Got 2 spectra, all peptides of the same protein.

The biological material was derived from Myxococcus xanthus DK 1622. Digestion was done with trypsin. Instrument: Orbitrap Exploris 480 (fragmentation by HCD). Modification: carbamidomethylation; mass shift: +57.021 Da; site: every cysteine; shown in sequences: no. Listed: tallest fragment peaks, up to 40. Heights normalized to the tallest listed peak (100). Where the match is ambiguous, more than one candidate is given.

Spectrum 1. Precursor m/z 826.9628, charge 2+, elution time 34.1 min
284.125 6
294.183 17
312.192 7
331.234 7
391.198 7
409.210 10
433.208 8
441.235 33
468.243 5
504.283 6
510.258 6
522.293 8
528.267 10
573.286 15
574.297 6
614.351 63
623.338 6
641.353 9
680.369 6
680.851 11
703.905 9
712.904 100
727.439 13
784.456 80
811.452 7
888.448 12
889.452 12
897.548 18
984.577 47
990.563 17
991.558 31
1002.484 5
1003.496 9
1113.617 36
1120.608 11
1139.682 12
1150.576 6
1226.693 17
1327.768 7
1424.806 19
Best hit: EVPTLESLGLPADIAK
Estimated probability: 99%
Alternative assignments: none
Peak identities: 712.904 -> y14++, 784.456 -> y8, 614.351 -> y6, 984.577 -> y10, 1113.617 -> y11, 441.235 -> internal PTLE, 1424.806 -> y14, 897.548 -> y9, 1226.693 -> y12, 294.183 -> internal PTL-H2O, 727.439 -> y7, 409.210 -> b4-H2O, 528.267 -> internal PTLES, 703.905 -> y14-H2O++, 641.353 -> internal PTLESL, 522.293 -> b5-H2O, 1327.768 -> y13, 312.192 -> internal PTL, 331.234 -> y3, 284.125 -> internal PAD, 468.243 -> internal PADIA

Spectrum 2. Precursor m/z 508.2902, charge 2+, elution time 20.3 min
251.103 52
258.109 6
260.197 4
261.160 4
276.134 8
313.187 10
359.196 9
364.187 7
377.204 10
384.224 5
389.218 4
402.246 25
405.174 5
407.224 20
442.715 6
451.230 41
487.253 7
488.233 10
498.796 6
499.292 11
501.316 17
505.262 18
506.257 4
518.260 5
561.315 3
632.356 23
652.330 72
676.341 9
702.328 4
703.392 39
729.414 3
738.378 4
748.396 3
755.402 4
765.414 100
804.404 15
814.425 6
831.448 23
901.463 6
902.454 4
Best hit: ALQAMVGVAR
Estimated probability: 99%
Alternative assignments: none
Peak identities: 703.392 -> y7, 402.246 -> y4, 632.356 -> y6, 831.448 -> y8, 501.316 -> y5, 313.187 -> b3, 814.425 -> y8-NH3, 384.224 -> b4
Probably co-isolated: SYLFQETK (2+), giving 251.103 -> b2, 364.187 -> b3, 377.204 -> y3, 505.262 -> y4, 652.330 -> y5, 765.414 -> y6

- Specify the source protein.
  Twitching motility protein (MXAN_6705, Q1CXQ1).

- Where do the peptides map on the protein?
  ALQAMVGVAR (51-60), EVPTLESLGLPADIAK (293-308).

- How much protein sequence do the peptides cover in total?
  They cover 26 of 574 residues (5%).